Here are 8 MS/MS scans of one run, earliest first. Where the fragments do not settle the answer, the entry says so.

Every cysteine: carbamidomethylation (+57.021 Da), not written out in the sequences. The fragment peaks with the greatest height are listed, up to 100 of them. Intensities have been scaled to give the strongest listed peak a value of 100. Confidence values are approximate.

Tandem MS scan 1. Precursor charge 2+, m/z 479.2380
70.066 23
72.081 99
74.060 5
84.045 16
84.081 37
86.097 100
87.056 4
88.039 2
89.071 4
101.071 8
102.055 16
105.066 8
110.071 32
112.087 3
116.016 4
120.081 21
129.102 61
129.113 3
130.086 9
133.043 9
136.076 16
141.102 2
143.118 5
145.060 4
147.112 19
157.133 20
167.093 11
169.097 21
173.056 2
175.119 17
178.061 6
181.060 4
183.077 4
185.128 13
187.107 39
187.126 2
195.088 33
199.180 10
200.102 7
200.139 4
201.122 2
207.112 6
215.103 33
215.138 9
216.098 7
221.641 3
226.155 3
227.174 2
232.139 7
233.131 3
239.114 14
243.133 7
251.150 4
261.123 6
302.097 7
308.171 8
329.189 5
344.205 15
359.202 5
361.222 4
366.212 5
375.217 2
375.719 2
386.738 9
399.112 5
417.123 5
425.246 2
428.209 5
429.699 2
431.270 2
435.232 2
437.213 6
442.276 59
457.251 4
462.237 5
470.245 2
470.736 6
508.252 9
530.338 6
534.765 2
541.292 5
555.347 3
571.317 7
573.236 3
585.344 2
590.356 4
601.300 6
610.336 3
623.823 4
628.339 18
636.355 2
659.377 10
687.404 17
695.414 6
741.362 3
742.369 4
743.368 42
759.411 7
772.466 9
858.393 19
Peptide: no peptide assigned
Precursor neutral mass: 956.461 Da

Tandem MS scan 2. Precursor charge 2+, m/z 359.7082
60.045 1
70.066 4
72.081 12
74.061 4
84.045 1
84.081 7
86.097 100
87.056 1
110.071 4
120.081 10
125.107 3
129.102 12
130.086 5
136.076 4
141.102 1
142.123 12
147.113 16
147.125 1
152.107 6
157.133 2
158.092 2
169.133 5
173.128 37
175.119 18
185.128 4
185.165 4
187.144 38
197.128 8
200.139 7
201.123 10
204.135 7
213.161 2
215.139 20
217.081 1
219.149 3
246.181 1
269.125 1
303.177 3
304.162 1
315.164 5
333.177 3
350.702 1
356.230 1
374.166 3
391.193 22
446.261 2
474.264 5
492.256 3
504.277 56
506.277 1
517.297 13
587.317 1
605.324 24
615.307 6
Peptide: LTDGKGK
How sure: weak, 40%
Close rivals: n/a
Precursor neutral mass: 717.402 Da
Fragment matches: [(74.061, "imm T"), (84.081, "imm K-NH3"), (86.097, "imm L/I"), (129.102, "y1-H2O"), (130.086, "y1-NH3"), (147.113, "y1"), (187.144, "a2"), (197.128, "b2-H2O"), (204.135, "y2"), (215.139, "b2"), (217.081, "internal-TD"), (350.702, "p-H2O^2"), (504.277, "y5"), (587.317, "y6-H2O"), (605.324, "y6")]

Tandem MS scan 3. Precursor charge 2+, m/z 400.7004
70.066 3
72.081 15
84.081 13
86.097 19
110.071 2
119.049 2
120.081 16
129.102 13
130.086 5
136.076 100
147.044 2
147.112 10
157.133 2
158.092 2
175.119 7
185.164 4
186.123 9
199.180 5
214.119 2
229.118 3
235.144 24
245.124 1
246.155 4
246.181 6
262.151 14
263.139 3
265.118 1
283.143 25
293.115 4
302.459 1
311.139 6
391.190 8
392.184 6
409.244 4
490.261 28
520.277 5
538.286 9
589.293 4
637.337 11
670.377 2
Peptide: no reliable match
Precursor neutral mass: 799.386 Da

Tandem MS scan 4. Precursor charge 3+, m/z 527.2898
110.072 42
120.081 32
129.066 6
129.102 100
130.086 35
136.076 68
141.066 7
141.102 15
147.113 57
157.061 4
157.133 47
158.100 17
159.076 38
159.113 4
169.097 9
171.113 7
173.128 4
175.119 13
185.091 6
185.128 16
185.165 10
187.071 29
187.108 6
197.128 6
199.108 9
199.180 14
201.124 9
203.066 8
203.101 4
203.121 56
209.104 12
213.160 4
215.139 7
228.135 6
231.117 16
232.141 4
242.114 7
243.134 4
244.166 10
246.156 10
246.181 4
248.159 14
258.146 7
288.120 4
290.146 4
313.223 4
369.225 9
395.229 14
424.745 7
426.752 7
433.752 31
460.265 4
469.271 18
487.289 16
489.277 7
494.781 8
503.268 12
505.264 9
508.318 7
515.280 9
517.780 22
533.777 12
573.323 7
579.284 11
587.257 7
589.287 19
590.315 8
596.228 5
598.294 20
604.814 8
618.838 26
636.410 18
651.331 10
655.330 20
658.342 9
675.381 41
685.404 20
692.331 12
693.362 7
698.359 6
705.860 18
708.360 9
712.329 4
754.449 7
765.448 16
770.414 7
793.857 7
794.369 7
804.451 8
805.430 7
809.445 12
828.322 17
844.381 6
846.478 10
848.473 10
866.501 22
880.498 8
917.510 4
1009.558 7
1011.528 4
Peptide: MVLGGLEAGHKPGSVK
How sure: moderate, 75%
Close rivals: n/a
Precursor neutral mass: 1578.848 Da
Fragment matches: [(110.072, "imm H"), (129.102, "y1-H2O"), (130.086, "y1-NH3"), (147.113, "y1"), (187.108, "y4-NH3^2"), (203.121, "a2"), (228.135, "internal-LGG"), (231.117, "b2"), (242.114, "internal-PGS"), (246.181, "y2"), (469.271, "y5-H2O"), (487.289, "y5"), (618.838, "y13^2"), (675.381, "y14^2"), (880.498, "y9")]

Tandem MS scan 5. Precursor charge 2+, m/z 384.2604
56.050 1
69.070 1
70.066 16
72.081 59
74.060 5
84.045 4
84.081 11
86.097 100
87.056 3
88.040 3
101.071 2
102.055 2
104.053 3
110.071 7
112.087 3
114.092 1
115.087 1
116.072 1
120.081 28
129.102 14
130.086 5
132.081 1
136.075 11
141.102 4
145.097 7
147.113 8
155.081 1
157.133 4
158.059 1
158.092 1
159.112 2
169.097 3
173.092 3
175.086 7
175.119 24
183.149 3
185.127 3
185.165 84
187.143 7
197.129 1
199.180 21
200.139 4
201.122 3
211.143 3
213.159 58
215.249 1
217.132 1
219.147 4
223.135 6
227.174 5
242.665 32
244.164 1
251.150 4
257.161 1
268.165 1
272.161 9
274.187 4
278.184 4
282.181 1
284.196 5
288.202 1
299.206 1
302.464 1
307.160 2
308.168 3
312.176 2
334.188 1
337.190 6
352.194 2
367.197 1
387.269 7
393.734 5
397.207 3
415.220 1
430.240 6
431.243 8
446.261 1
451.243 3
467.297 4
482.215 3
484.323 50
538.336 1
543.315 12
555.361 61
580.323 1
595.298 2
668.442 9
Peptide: VLAPLVR
How sure: strong, 95%
Close rivals: n/a
Precursor neutral mass: 766.506 Da
Fragment matches: [(70.066, "imm P"), (72.081, "imm V"), (86.097, "imm L/I"), (112.087, "imm R-NH3"), (141.102, "internal-AP-CO"), (157.133, "internal-LA-CO"), (158.092, "y1-NH3"), (169.097, "internal-AP"), (175.119, "y1"), (183.149, "internal-PL-CO"), (185.127, "internal-LA"), (185.165, "a2"), (211.143, "internal-PL"), (213.159, "b2"), (242.665, "y4^2"), (257.161, "y2-NH3"), (274.187, "y2"), (278.184, "y5^2"), (282.181, "internal-LAP"), (284.196, "b3"), (387.269, "y3"), (467.297, "y4-NH3"), (484.323, "y4"), (538.336, "y5-NH3"), (555.361, "y5"), (668.442, "y6")]

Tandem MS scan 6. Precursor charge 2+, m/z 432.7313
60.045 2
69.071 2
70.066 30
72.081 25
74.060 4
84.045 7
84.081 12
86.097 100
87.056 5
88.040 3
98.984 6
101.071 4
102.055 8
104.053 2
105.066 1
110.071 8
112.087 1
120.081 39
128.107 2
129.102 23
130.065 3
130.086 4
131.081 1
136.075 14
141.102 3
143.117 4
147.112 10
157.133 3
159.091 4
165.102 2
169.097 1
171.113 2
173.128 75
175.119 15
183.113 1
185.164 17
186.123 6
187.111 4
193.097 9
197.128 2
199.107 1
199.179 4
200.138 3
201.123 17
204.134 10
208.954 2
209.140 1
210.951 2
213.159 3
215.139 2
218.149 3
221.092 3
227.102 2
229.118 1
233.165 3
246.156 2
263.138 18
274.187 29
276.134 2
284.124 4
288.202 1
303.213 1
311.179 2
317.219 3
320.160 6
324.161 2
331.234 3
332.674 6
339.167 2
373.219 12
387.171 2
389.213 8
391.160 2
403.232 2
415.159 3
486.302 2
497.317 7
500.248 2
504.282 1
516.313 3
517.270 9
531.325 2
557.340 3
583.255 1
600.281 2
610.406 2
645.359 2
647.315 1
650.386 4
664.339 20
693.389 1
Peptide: SIFQDVR
How sure: moderate, 75%
Close rivals: n/a
Precursor neutral mass: 863.448 Da
Fragment matches: [(60.045, "a1"), (72.081, "imm V"), (84.045, "imm Q-NH3"), (86.097, "imm L/I"), (88.040, "imm D"), (101.071, "imm Q"), (112.087, "imm R-NH3"), (120.081, "imm F"), (173.128, "a2"), (175.119, "y1"), (183.113, "b2-H2O"), (201.123, "b2"), (274.187, "y2"), (276.134, "internal-FQ"), (324.161, "y5-NH3^2"), (332.674, "y5^2"), (389.213, "y3"), (391.160, "internal-FQD"), (500.248, "y4-NH3"), (517.270, "y4"), (647.315, "y5-NH3"), (664.339, "y5")]
Further peaks fit a co-eluting peptide: VRVAAIEALPTR [z=3] - y3 373.219, y4 486.302, b5 497.317, y5 557.340, b6 610.406

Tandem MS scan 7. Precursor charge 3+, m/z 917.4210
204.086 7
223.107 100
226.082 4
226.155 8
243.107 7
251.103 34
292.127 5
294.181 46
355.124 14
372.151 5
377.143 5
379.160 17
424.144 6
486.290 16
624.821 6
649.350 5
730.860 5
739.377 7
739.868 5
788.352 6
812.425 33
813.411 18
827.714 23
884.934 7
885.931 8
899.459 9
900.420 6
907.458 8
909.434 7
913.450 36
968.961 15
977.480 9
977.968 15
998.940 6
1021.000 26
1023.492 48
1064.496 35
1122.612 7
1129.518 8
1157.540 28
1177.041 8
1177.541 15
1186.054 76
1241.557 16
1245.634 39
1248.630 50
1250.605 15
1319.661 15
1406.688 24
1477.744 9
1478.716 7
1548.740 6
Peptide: no confident match
Precursor neutral mass: 2749.241 Da

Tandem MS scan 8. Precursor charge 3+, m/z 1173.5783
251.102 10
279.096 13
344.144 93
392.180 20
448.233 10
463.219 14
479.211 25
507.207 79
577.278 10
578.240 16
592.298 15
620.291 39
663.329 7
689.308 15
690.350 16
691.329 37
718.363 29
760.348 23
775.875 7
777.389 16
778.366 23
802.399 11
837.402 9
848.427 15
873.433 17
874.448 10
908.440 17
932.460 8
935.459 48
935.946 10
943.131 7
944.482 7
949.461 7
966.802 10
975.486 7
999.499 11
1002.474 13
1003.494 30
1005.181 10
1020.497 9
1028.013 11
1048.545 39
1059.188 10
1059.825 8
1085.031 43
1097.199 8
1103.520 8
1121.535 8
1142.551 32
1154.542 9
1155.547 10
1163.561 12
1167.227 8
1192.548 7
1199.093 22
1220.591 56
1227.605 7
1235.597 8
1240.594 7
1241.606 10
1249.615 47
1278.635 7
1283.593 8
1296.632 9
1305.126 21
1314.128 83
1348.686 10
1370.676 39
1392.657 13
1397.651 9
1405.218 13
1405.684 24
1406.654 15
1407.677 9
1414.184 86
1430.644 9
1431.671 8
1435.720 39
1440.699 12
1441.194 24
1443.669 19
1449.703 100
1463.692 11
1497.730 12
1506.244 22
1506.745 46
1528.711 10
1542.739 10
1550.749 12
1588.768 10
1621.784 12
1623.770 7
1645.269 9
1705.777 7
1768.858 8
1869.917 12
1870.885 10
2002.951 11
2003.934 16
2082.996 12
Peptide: none found
Precursor neutral mass: 3517.713 Da

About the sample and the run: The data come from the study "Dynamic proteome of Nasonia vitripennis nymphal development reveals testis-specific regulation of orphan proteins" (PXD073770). The sample comes from Nasonia vitripennis. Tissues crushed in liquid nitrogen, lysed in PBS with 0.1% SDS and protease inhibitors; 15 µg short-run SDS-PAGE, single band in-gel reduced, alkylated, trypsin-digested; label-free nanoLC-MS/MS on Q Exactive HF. Proteins were digested with trypsin. Measurements were performed with Q Exactive HF as the instrument.